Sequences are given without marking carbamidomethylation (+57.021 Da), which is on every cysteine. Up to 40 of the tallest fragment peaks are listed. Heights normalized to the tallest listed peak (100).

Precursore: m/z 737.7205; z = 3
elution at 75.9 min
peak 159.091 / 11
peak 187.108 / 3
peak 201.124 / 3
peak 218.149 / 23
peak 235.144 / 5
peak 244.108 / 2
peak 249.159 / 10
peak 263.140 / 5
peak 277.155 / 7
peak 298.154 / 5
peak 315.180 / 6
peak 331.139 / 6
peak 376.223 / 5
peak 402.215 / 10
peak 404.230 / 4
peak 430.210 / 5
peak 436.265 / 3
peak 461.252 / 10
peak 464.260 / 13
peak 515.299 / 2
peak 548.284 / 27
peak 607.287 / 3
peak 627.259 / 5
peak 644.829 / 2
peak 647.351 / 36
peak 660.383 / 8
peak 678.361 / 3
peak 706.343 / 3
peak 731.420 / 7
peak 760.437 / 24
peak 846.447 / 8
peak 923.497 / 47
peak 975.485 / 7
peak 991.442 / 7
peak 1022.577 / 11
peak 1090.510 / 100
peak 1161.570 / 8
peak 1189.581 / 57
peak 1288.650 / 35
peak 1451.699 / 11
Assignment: VGLGHPVADEDVVYIVSGWKA
Confidence in the match: confident
Chemical formula: C102H155N25O30
Calculated monoisotopic mass: 2210.1372 Da
Precursor error: +1.1 ppm
Neutral mass: 2210.140 Da
Peak labels: [(218.15, "y2"), (404.23, "y3"), (461.25, "y4"), (548.28, "y5"), (647.35, "y6"), (760.44, "y7"), (923.50, "y8"), (1022.58, "y9"), (464.26, "b5"), (660.38, "b7"), (731.42, "b8"), (846.45, "b9"), (975.49, "b10"), (1090.51, "b11"), (1189.58, "b12"), (1288.65, "b13"), (644.83, "b13++"), (1451.70, "b14"), (201.12, "y2-NH3"), (436.27, "a5"), (187.11, "VS internal"), (235.14, "VY-CO internal"), (244.11, "GW internal"), (249.16, "YI-CO internal"), (263.14, "VY internal"), (277.16, "YI internal"), (315.18, "WK internal"), (331.14, "SGW internal"), (376.22, "VYI internal"), (430.21, "VSGW internal"), (627.26, "PVADED internal"), (159.09, "Imm-W")]

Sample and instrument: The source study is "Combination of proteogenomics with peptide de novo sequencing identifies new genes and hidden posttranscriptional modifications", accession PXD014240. Sample source (organism): Sordaria macrospora. The sample: strain: R19027 (wild type); genotype: wild type; genome: PRJNA391581; material: mycelium; time: 7 days; medium: BMM liquid medium; method: trypsin digestion, pH 8. Digestion: trypsin.